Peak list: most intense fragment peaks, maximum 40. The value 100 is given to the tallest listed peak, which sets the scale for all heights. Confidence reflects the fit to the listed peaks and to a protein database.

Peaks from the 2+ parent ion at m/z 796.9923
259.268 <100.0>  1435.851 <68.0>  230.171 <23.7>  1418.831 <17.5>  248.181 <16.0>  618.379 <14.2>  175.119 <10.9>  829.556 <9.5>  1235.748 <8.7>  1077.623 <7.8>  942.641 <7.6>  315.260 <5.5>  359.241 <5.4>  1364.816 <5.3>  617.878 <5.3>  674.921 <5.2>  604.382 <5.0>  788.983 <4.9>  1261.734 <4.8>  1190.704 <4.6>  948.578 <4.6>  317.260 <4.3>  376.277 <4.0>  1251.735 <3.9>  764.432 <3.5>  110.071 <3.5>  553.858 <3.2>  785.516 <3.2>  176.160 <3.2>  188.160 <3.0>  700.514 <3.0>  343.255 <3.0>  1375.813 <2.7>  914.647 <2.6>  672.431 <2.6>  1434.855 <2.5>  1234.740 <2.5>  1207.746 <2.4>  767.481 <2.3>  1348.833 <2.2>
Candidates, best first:
#1 [TMT6plex]-LK[TMT6plex]ELYELAR: 90%
PTMs: a TMT 6/10/11-plex tag on the N-terminus and a TMT 6/10/11-plex tag on K2
Elemental formula: C68[13C]8H127N15[15N]2O19
Intensity explained: 21%
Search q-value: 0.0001
Species: Bacillus subtilis
Measured neutral mass: 1591.970 Da
Stretches of unproven order: Y5-E6, L7-A8
Fragment annotation:
y1: 175.12
whole tag: 230.17
a1: 315.26
b1: 343.26
y3: 359.24
b6 2+: 617.88
b2: 700.51
y6: 764.43
b3: 829.56
a4: 914.65
b4: 942.64
b6: 1234.74

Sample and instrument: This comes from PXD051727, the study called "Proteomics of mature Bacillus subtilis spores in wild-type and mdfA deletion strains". The sample was taken from Bacillus subtilis PY79. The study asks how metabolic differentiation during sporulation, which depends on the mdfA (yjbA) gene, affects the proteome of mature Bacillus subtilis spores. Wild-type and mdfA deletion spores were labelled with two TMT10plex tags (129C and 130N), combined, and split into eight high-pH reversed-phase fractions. Conditions of this sample: strain: PY79; material: mature spores; extract: high pH reversed-phase peptide fraction; fraction: 6. Proteolysis was carried out with trypsin. Spectrometer: Orbitrap Fusion.